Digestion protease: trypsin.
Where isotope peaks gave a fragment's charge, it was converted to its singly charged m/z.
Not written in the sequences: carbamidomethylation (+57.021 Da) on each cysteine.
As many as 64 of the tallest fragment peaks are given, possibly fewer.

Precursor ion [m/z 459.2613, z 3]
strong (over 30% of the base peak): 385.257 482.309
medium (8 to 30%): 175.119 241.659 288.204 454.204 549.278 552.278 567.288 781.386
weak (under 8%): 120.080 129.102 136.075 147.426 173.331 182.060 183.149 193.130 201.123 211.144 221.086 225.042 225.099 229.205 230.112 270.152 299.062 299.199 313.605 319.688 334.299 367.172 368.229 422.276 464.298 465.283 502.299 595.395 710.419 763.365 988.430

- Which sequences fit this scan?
  TQHSLVDLPPLR
Conf.: confident

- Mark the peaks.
  482.31 (y4), 385.26 (y3), 781.39 (b7), 241.66 (y4++), 567.29 (b5), 175.12 (y1), 549.28 (b5-H2O), 288.20 (y2), 454.20 (b4), 367.17 (b3), 595.40 (y5), 710.42 (y6), 201.12 (internal SL), 465.28 (y4-NH3), 464.30 (y4-H2O), 368.23 (y3-NH3), 183.15 (internal LP-CO), 225.10 (internal HS), 211.14 (internal LP), 193.13 (y3++), 230.11 (b2)

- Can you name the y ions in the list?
  y1, y2, y3, y4, y5 and y6.

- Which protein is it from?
  UDP-glucose:glycoprotein glucosyltransferase (LOC113492729, A0A7E5VCZ8, Trichoplusia ni), residues 980 to 991.

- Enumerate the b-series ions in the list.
  b2, b3, b4, b5 and b7.